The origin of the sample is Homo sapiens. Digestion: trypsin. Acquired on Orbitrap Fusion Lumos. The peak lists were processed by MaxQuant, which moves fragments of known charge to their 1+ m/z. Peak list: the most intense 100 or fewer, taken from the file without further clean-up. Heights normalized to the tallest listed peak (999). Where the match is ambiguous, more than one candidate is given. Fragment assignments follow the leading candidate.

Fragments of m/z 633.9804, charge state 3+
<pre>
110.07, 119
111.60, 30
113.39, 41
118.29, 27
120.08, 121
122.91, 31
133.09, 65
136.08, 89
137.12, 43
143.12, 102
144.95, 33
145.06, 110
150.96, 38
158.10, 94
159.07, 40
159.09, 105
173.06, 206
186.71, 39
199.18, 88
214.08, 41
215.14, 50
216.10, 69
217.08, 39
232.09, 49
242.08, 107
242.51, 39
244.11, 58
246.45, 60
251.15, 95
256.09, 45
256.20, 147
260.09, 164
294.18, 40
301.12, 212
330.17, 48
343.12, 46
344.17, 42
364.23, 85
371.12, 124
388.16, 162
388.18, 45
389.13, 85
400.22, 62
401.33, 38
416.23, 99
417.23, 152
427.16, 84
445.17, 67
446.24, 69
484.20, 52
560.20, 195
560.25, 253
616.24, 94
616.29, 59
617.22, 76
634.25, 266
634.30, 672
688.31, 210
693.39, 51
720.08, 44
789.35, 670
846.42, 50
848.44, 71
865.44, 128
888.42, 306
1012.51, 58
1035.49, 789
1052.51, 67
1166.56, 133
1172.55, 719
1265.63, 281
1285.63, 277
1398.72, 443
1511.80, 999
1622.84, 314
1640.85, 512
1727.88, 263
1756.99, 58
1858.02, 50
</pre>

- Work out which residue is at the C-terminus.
  R = arginine.

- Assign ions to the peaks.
  - 400.22: y_3
- 560.25: y_4
- 688.31: y_5
- 789.35: y_6
- 888.42: y_7
- 1035.49: y_8
- 1172.55: y_9
- 1285.63: y_10
- 1398.72: y_11
- 1511.80: y_12
- 1640.85: y_13
- 1727.88: y_14
- 173.06: b_2
- 260.09: b_3
- 389.13: b_4
- 865.44: b_8
- 1012.51: b_9
- 1622.84: y_13-H2O
- 242.08: b_3-H2O
- 371.12: b_4-H2O
- 484.20: b_5-H2O
- 145.06: a_2
- 232.09: a_3
- 216.10: int NT
- 217.08: int SE
- 251.15: int LH
- 330.17: int SEL
- 364.23: int ILH
- 110.07: H immonium
- 120.08: F immonium

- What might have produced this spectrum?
  DGSELILHFVTQC(cam)NTR(+10) (99%)

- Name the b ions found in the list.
  b2, b3, b4, b8 and b9.

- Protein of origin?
  Ubiquinone biosynthesis protein COQ9, mitochondrial (COQ9, O75208), residues 141 to 156.

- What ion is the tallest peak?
  Identity of m/z 1511.80: y_12 - the last 12 residues (LILHFVTQCNTR), charge 1+.

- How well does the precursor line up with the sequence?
  Compared with the calculated m/z (633.9801), the error amounts to +0.5 ppm.